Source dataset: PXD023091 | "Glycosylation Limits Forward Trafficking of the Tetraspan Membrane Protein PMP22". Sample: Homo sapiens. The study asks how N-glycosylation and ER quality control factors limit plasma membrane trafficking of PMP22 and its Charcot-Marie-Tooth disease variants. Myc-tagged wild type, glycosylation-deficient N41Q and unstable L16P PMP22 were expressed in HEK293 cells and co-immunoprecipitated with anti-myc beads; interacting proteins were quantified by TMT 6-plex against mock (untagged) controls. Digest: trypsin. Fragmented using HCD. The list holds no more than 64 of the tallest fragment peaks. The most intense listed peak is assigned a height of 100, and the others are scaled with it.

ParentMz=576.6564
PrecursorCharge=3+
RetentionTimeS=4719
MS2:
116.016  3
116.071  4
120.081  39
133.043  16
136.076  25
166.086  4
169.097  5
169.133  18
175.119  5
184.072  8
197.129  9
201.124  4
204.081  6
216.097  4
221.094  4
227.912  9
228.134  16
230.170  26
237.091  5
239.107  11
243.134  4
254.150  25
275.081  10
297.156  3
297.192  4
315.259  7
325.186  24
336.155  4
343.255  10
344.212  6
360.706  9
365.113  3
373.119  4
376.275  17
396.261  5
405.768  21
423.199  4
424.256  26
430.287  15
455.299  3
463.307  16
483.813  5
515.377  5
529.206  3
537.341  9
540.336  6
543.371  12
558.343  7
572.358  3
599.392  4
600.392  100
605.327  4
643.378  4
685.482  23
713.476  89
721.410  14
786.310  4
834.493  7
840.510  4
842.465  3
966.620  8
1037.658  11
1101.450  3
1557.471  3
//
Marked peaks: 365.113 y_3 +C[Carbamidomethyl]AD | 343.255 b_1 +[TMT6plex]-I | 430.287 b_2 +S | 543.371 b_3 +L | 600.392 b_4 +G | 713.476 b_5 +L | 966.620 b_8 +PVG | 1037.658 b_9 +A | 315.259 a_1 | 515.377 a_3 | 685.482 a_5 | 228.134 int. VGA | 254.150 int. PVG | 325.186 int. PVGA | 424.256 int. PVGAV | 537.341 int. PVGAVI | 133.043 C(cam) immonium | 230.170 intact tag
Assignment: [TMT6plex]-ISLGLPVGAVINC[Carbamidomethyl]AD, secure, 99%
Modified residues: a TMT 6/10/11-plex tag on the N-terminus and carbamidomethylation on C13 | Elemental formula: C73[13C]4H131N18[15N]O23S | Intensity explained: 55% | Backbone bonds with an ion: 8 of 14 | Protein: Large ribosomal subunit protein uL14 (RPL23, P62829) | Position in protein: 16-30 | Taxon: Homo sapiens | Measured neutral mass: 1726.947 Da | Termini: one end was not made by the enzyme | Order not fixed by the main ion series: P6-G8, V10-N12, C13-D15